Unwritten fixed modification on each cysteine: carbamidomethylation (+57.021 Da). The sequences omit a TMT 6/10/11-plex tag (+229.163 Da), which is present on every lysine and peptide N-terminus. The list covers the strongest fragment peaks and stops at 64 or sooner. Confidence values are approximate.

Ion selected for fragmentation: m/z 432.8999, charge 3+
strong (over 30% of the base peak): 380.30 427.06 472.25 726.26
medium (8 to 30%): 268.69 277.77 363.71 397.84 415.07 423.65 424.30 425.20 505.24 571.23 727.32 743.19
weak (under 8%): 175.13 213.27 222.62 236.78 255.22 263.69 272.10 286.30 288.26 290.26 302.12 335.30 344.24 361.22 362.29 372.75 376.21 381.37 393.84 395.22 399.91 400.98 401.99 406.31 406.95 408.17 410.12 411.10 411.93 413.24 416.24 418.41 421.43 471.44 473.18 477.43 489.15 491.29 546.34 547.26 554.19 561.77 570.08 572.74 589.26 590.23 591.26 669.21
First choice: NQVGDEHLR - 99%
Modified residues: only the fixed ones | Error: -0.5 ppm | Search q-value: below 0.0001 | Protein: Erythroid differentiation-related factor 1 (Edrf1, Q6GQV7) | Position in protein: 1040-1048 | Protein's organism: Mus musculus
Annotated peaks: 427.06 (precursor-H2O^3) | 472.25 (b2) | 726.26 (y6) | 268.69 (y4-H2O^2) | 363.71 (y6^2) | 743.19 (b5) | 505.24 (b7^2) | 571.23 (b3) | 425.20 (y3) | 277.77 (y4^2) | 727.32 (y6 M+1) | 669.21 (y5) | 413.24 (y7^2) | 288.26 (y2) | 561.77 (b8^2) | 473.18 (b2 M+1) | 175.13 (y1) | 344.24 (b1)

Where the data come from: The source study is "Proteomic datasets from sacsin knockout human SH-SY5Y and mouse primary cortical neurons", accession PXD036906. This one is from Mus musculus. Enzyme used for proteolysis: trypsin. MS/MS fragmentation: CID. Fragments were measured at unit resolution, so match them within 0.5 m/z.